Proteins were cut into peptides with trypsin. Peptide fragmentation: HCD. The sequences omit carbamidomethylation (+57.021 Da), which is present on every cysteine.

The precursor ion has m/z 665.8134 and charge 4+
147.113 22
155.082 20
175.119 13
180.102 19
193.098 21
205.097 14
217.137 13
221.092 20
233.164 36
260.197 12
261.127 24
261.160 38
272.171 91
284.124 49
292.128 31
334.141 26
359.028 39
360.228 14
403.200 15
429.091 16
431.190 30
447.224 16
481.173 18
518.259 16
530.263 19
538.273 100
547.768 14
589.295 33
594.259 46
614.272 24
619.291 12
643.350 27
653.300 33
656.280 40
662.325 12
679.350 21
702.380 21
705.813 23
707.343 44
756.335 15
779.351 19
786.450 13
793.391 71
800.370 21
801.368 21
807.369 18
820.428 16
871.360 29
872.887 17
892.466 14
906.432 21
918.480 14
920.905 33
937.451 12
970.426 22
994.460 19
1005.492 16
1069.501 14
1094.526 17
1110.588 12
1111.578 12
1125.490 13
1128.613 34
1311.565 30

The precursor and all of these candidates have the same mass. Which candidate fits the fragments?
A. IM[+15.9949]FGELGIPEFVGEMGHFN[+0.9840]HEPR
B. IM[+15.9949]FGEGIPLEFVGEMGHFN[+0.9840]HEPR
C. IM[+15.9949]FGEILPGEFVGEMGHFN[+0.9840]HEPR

C (IM[+15.9949]FGEILPGEFVGEMGHFN[+0.9840]HEPR).

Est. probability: 99%
Identified fragments:
- 175.12: y_1
- 261.13: b_2
- 272.17: y_2
- 284.12: int. PGE
- 334.14: int. FGE
- 431.19: int. PGEF
- 447.22: int. FGEI
- 481.17: int. M[+15.9949]FGE
- 530.26: b_5-CH4SO
- 538.27: y_4
- 594.26: b_5
- 614.27: y_16^3
- 643.35: b_6-CH4SO
- 653.30: y_5
- 656.28: y_11^2
- 679.35: a_6
- 705.81: y_12^2
- 707.34: b_6
- 779.35: y_13^2
- 800.37: y_6
- 801.37: y_6 isotope
- 820.43: b_7
- 920.91: y_16^2
- 994.46: y_8
- 1125.49: y_9
- 1311.57: y_11